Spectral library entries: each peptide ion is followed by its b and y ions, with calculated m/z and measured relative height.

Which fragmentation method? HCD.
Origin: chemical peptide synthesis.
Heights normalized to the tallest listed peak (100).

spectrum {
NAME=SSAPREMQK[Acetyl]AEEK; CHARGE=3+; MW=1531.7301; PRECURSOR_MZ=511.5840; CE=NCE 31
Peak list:
(147.113,6) [y1]
(175.071,12) [b2]
(276.155,10) [y2]
(405.198,3) [y3]
(476.235,9) [y4]
(595.795,3) [y9^2+]
(628.305,2) [b6]
(644.322,100) [y10^2+]
(646.341,9) [y5]
(679.840,72) [y11^2+]
(723.356,32) [y12^2+]
(759.345,2) [b7]
(774.399,2) [y6]
(887.404,2) [b8]
(905.440,2) [y7]
(1034.482,1) [y8]
}

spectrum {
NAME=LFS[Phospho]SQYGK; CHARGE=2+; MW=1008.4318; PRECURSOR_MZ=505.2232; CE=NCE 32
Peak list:
(147.113,20) [y1]
(204.134,55) [y2]
(261.160,43) [b2]
(367.198,100) [y3]
(428.158,9) [b3]
(448.681,13) [y7^2+]
(495.256,15) [y4]
(582.288,48) [y5]
(749.287,68) [y6]
(896.355,13) [y7]
}

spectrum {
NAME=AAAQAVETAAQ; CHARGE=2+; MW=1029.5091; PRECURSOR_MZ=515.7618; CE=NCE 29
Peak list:
(143.081,10) [b2]
(147.076,100) [y1]
(214.119,7) [b3]
(218.114,49) [y2]
(289.151,7) [y3]
(342.177,13) [b4]
(390.198,8) [y4]
(413.214,18) [b5]
(512.283,13) [b6]
(519.241,10) [y5]
(618.309,2) [y6]
(641.325,5) [b7]
(689.346,2) [y7]
(742.373,8) [b8]
(813.410,7) [b9]
(817.405,1) [y8]
(884.447,2) [b10]
}

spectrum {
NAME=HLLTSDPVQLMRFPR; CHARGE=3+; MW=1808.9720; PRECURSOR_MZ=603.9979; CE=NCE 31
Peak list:
(175.119,2) [y1]
(251.150,38) [b2]
(364.234,4) [b3]
(572.326,97) [y9^2+]
(629.840,2) [y10^2+]
(667.341,10) [b6]
(673.356,6) [y11^2+]
(723.880,25) [y12^2+]
(780.422,100) [y13^2+]
(836.964,36) [y14^2+]
}

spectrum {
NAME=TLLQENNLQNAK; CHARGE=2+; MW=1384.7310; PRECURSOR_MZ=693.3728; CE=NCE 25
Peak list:
(147.113,10) [y1]
(215.139,100) [b2]
(218.150,13) [y2]
(328.223,28) [b3]
(332.193,28) [y3]
(456.282,11) [b4]
(460.251,22) [y4]
(529.765,23) [y9^2+]
(573.336,13) [y5]
(585.324,8) [b5]
(586.307,79) [y10^2+]
(642.849,5) [y11^2+]
(687.378,12) [y6]
(699.367,2) [b6]
(801.421,31) [y7]
(813.410,2) [b7]
(926.494,4) [b8]
(930.464,56) [y8]
(1054.553,2) [b9]
(1058.522,43) [y9]
(1168.596,1) [b10]
(1171.607,28) [y10]
(1239.633,2) [b11]
}

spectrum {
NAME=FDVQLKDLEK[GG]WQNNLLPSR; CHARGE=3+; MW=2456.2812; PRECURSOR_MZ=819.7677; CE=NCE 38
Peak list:
(175.119,19) [y1]
(263.103,43) [b2]
(359.204,100) [y3]
(362.171,14) [b3]
(472.288,38) [y4]
(490.230,15) [b4]
(585.372,23) [y5]
(603.314,8) [b5]
(699.415,26) [y6]
(813.458,53) [y7]
(846.436,13) [b7]
(941.516,39) [y8]
(959.520,5) [b8]
(1088.562,7) [b9]
(1127.596,26) [y9]
(1369.734,6) [y10]
(1498.776,3) [y11]
}

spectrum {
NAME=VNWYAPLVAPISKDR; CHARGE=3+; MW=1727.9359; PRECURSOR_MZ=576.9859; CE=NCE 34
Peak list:
(175.119,17) [y1]
(214.119,52) [b2]
(290.146,2) [y2]
(358.208,34) [y6^2+]
(393.727,13) [y7^2+]
(400.198,14) [b3]
(418.241,3) [y3]
(443.261,8) [y8^2+]
(499.803,7) [y9^2+]
(505.273,14) [y4]
(548.330,100) [y10^2+]
(563.261,1) [b4]
(583.848,42) [y11^2+]
(618.357,7) [y5]
(634.298,3) [b5]
(665.380,13) [y12^2+]
(715.410,77) [y6]
(731.351,1) [b6]
(758.420,6) [y13^2+]
(786.447,49) [y7]
(844.435,3) [b7]
(885.515,29) [y8]
(998.599,9) [y9]
(1095.652,33) [y10]
(1166.689,10) [y11]
(1329.753,2) [y12]
}